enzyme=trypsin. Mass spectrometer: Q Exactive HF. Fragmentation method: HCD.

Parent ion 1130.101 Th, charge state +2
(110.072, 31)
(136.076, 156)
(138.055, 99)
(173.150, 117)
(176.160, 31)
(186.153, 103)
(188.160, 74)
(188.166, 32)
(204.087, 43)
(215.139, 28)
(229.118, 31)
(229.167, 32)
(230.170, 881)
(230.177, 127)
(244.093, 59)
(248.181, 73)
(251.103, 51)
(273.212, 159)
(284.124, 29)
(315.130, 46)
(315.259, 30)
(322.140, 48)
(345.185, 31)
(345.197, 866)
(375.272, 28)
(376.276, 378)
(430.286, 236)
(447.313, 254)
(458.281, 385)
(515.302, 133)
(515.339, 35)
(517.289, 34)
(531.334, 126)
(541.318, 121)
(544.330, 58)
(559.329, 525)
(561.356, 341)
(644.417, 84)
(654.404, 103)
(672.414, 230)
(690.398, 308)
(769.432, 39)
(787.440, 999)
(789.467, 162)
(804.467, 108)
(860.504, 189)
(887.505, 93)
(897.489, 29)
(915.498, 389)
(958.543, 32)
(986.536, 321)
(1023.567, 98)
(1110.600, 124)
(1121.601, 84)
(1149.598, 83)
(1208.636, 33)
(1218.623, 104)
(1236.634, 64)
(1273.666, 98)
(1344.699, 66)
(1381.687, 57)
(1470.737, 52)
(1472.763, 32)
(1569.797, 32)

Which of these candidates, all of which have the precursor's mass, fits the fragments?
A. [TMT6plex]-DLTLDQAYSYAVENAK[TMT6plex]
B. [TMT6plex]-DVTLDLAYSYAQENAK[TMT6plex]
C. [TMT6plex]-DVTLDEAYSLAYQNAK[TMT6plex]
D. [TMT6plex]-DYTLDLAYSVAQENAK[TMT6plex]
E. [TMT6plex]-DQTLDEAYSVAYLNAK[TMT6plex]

[TMT6plex]-DLTLDQAYSYAVENAK[TMT6plex], candidate A.

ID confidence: secure
Peak labels: 136.076 imm. Y; 215.139 internal LT; 229.118 internal LD; 230.170 whole tag; 244.093 internal DQ; 251.103 internal YS; 315.130 internal DQA; 322.140 internal AYS; 345.197 b(1); 376.276 y(1); 430.286 a(2); 447.313 y(2); 458.281 b(2); 531.334 a(3); 541.318 b(3)-H2O; 544.330 y(3)-NH3; 559.329 b(3); 561.356 y(3); 644.417 a(4); 654.404 b(4)-H2O; 672.414 b(4); 690.398 y(4); 769.432 b(5)-H2O; 787.440 b(5); 789.467 y(5); 860.504 y(6); 887.505 a(6); 897.489 b(6)-H2O; 915.498 b(6); 958.543 a(7); 986.536 b(7); 1023.567 y(7); 1110.600 y(8); 1121.601 a(8); 1149.598 b(8); 1208.636 a(9); 1218.623 b(9)-H2O; 1236.634 b(9); 1273.666 y(9); 1344.699 y(10); 1381.687 b(10)-H2O; 1470.737 b(11); 1472.763 y(11); 1569.797 b(12)